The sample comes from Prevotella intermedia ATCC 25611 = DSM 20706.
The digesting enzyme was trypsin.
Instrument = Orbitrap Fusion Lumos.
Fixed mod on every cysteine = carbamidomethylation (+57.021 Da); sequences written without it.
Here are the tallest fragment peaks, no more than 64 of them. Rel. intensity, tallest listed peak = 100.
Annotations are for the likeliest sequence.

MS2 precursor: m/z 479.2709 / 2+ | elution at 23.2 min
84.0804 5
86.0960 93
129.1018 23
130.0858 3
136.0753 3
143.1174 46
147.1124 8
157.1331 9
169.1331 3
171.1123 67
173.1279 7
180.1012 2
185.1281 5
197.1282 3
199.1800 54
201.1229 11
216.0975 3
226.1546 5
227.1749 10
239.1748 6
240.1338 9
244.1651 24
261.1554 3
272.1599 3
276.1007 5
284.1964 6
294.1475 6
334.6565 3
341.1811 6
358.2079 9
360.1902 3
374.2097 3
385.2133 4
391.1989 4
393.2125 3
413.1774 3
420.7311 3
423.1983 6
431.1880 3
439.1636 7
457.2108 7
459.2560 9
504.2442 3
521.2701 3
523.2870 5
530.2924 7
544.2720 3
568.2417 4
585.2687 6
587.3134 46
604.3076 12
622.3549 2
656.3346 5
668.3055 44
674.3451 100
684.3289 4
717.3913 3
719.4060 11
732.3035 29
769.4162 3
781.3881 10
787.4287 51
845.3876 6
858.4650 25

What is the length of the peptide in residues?
10 residues.

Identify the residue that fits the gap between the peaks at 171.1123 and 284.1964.
Peak-to-peak difference 113.0841; matches leucine or isoleucine (L/I), residue mass 113.0841.

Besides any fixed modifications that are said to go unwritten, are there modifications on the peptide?
No, nothing to report.

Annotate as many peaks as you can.
84.0804 K-NH3 immonium, 86.0960 L/I immonium, 129.1018 y1-H2O, 130.0858 y1-NH3, 143.1174 a2, 147.1124 y1, 157.1331 internal-AL-CO, 171.1123 b2, 173.1279 internal-LS-CO, 185.1281 internal-AL, 201.1229 internal-LS, 216.0975 internal-TN, 226.1546 y2-H2O, 244.1651 y2, 272.1599 internal-ALS, 284.1964 b3, 341.1811 y3-NH3, 358.2079 y3, 385.2133 y8-H2O^2, 420.7311 y9-H2O^2, 459.2560 y4, 530.2924 y5, 587.3134 y6, 656.3346 y7-H2O, 674.3451 y7, 769.4162 y8-H2O, 787.4287 y8, 858.4650 y9

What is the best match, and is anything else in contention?
1) VALSGATNPK (0.99)
Likely interfering peptide: LIM[+15.9949]QYM[+15.9949]K (2+), giving 227.1749 b2, 294.1475 y2, 374.2097 b3, 457.2108 y3, 585.2687 y4, 732.3035 y5, 845.3876 y6